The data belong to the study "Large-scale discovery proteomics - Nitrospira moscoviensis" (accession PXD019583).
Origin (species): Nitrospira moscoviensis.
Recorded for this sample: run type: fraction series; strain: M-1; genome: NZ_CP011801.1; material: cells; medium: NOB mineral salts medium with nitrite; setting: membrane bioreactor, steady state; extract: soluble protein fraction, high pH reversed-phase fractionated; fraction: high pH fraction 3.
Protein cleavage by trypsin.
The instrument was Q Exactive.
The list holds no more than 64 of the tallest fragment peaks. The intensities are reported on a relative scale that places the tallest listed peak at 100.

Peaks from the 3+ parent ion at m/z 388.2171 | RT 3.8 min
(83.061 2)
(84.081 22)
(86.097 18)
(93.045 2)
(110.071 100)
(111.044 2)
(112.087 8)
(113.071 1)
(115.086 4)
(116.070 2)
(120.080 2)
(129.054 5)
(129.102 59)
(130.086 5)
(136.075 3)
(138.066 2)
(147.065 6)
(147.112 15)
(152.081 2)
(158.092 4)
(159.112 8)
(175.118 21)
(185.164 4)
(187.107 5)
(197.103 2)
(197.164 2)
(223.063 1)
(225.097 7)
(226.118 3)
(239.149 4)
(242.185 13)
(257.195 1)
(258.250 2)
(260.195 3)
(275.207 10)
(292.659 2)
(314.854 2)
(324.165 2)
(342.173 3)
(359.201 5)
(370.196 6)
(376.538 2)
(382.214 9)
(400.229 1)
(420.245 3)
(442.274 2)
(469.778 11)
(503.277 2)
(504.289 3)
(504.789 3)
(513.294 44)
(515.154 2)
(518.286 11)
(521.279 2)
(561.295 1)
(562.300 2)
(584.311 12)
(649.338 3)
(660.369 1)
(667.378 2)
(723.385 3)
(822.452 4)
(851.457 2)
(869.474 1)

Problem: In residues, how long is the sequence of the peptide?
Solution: It contains 10 residues.

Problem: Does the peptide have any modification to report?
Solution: The answer is no.

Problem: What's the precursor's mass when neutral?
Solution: Using (m/z − 1.00728) × 3, the mass is 1161.629 Da.

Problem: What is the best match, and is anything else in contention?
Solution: HSVVRPQPSR (99%)

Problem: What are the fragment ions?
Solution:
110.07  H immonium
112.09  R-NH3 immonium
158.09  y1-NH3
159.11  int SV-CO
175.12  y1
187.11  int SV
197.10  a2
225.10  b2
226.12  int PQ
292.66  y5^2+
324.17  b3
342.17  y3-NH3
359.20  y3
382.21  prec-H2O^3+
420.25  y7^2+
442.27  int SVVR
469.78  y8^2+
504.29  y9-H2O^2+
504.79  y9-H2O^2+ isotope
513.29  y9^2+
584.31  y5
723.39  y6-NH3
822.45  y7-NH3

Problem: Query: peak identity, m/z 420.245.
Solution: The ion observed at m/z 420.245 is y7^2+. It represents the last 7 residues (VRPQPSR), charge 2+.